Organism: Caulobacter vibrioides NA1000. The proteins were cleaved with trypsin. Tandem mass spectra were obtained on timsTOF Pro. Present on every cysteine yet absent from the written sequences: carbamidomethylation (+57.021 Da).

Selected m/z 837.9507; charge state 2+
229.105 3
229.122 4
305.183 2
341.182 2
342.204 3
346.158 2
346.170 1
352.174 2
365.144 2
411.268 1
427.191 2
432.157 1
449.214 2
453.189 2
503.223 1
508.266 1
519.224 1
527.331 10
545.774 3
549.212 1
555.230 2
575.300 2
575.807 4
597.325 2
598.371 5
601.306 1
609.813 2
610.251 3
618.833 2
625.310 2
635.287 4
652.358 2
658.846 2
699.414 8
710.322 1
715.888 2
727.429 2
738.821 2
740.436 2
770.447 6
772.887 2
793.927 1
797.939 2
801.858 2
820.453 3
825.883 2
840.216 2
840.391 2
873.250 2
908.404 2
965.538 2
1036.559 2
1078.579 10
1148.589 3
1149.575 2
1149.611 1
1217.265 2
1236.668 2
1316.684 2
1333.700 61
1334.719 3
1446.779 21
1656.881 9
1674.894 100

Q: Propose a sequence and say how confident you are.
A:
1. VEIPSANGHATAPALAR: confident

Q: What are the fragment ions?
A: 229.122 = b2; 341.182 = int(ATAP); 342.204 = b3; 527.331 = y5; 575.300 = y12²⁺; 597.325 = b6; 598.371 = y6; 609.813 = y13-H2O²⁺; 618.833 = y13²⁺; 658.846 = b14²⁺; 699.414 = y7; 770.447 = y8; 1078.579 = y11; 1148.589 = b12; 1149.611 = y12; 1236.668 = y13; 1316.684 = b14; 1333.700 = y14; 1446.779 = y15; 1674.894 = p